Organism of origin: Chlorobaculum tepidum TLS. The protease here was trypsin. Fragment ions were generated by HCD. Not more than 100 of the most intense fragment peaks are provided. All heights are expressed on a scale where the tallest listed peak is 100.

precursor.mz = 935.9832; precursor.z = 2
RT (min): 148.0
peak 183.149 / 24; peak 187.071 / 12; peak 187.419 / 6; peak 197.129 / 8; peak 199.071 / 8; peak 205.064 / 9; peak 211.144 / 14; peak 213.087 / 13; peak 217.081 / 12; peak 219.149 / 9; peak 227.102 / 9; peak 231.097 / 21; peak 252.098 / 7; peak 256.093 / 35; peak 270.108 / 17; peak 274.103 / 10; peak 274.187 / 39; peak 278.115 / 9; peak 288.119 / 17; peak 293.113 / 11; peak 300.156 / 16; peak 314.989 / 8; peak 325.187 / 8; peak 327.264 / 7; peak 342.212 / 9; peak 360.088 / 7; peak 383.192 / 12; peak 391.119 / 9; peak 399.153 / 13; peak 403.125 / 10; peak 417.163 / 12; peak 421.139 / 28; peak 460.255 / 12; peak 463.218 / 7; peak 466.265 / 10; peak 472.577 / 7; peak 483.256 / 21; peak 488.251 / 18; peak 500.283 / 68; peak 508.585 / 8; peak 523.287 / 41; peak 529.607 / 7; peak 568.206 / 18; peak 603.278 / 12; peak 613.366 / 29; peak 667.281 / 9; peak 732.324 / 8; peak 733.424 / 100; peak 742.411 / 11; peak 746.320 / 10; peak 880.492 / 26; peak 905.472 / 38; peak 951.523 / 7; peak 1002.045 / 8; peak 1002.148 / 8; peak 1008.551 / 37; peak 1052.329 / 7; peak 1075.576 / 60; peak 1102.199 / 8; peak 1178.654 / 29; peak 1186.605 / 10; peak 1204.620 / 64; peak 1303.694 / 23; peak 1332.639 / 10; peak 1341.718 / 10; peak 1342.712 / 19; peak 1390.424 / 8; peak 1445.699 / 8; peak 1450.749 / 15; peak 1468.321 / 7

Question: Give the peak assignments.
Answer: y7 at 733.424 | y5 at 523.287 | y10 at 1008.551 | y12 at 1178.654 | y8 at 880.492 | internal PIGGY at 488.251 | internal GET at 288.119 | internal GET-H2O at 270.108 | b3 at 300.156 | b4-H2O at 383.192 | internal GETE at 417.163 | y4 at 466.265 | y13 at 1341.718 | internal GGY at 278.115 | internal PIGG at 325.187 | b7-H2O at 732.324 | y9 at 951.523 | internal EYGI at 463.218

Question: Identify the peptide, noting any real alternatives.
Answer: IGETEYGIGAFPIGGYVK
Conf.: 99%
Alternative assignments: none found
Apparently also in the isolation window: DTGM(ox)FVEGIYEIPEVR (2+), giving b2 at 217.081 | b3 at 274.103 | y2 at 274.187 | b4 at 421.139 | y4 at 500.283 | b5 at 568.206 | y5 at 613.366 | y6 at 742.411 | y7 at 905.472 | y9 at 1075.576 | y10 at 1204.620 | y11 at 1303.694 | y12 at 1450.749